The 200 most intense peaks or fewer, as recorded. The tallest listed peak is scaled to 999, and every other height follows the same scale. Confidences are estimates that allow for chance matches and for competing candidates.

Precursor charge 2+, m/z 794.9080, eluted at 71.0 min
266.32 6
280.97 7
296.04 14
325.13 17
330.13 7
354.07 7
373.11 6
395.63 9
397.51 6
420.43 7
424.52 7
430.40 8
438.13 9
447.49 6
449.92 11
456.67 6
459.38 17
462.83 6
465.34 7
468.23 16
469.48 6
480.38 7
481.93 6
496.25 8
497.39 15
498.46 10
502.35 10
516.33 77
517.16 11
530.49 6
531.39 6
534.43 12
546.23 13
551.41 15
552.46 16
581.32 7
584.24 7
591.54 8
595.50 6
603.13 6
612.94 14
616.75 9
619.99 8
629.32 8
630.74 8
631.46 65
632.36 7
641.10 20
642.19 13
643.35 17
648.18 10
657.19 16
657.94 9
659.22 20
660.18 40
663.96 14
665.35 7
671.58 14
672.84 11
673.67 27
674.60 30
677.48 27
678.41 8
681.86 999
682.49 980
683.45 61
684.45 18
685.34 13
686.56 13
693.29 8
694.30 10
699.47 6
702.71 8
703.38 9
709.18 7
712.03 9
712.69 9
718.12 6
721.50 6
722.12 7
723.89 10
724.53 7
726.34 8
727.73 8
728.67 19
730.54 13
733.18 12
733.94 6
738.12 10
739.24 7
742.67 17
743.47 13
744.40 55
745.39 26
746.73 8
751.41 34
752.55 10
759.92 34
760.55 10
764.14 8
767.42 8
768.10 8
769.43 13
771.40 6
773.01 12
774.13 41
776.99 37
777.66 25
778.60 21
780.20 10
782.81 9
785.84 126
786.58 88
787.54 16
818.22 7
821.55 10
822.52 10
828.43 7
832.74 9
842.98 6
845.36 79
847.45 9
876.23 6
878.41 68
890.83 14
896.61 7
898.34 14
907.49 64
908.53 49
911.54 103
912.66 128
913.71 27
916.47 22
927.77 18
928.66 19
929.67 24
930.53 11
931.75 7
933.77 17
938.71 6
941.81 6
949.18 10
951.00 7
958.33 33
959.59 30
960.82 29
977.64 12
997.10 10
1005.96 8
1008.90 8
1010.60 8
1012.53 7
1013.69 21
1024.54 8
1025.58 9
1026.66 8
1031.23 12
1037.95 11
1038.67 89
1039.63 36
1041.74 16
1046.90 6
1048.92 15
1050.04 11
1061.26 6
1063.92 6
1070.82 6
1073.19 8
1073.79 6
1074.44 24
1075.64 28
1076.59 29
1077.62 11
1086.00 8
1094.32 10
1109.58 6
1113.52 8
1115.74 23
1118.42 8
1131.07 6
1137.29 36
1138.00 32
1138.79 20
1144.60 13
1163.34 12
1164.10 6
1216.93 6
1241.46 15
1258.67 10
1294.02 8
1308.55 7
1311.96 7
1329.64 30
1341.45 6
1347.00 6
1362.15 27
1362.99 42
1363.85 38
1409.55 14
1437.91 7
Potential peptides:
#1 LLPQVMYLDGYDR[Label:13C(6)]: 0.99
Modified residues: a heavy SILAC label on R13 | Formula: C66[13C]6H111N17O21S | Theoretical neutral mass: 1587.8062 Da | Precursor error: -3.0 ppm | Intensity explained: 49% | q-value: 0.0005 | From protein: Acidic leucine-rich nuclear phosphoprotein 32 family member A (Anp32a, O35381) | Protein positions: 138-150 | Species: Mus musculus | Residues the ladder does not order: P3-V5, G10-R13
Explained peaks:
681.86: y11++
682.49: b6
785.84: p-H2O++
1038.67: y8
845.36: b7
516.33: y4
631.46: y5
907.49: y7
683.45: b6 isotope
744.40: y6
1039.63: y8 isotope
745.39: y6 isotope
517.16: y4 isotope
632.36: y5 isotope

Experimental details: Species of origin: Mus musculus. Protease used: trypsin. Measured on LTQ Orbitrap. Fragment m/z values are accurate only to about 0.5.